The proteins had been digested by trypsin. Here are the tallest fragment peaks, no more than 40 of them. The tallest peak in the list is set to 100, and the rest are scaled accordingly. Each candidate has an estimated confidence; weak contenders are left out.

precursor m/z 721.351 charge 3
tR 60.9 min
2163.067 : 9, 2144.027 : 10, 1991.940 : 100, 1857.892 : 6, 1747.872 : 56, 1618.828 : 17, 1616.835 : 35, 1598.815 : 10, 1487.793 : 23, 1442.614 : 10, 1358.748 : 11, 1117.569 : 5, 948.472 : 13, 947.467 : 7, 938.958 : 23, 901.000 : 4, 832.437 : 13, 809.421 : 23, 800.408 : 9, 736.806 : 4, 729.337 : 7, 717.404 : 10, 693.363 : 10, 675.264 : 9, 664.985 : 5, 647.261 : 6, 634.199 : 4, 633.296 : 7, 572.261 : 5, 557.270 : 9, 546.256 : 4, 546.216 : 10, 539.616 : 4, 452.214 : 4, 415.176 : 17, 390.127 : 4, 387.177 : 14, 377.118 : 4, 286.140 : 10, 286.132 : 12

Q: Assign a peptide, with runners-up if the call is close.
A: GIDEMEEKLGLDDSQIIEK
Confidence: confident, 99%

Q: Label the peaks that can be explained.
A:
- 717.404: y6
- 832.437: y7
- 947.467: y8
- 1117.569: y10
- 1358.748: y12
- 1487.793: y13
- 1616.835: y14
- 1747.872: y15
- 938.958: y16++
- 1991.940: y17
- 286.140: b3
- 415.176: b4
- 546.216: b5
- 675.264: b6
- 1598.815: y14-H2O
- 800.408: y14-NH3++

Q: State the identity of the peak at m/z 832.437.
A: m/z 832.437 = y7; the last 7 residues (DSQIIEK), charge 1+.

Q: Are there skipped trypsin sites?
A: 1 missed: after K8.

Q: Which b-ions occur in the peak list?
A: b3, b4, b5 and b6.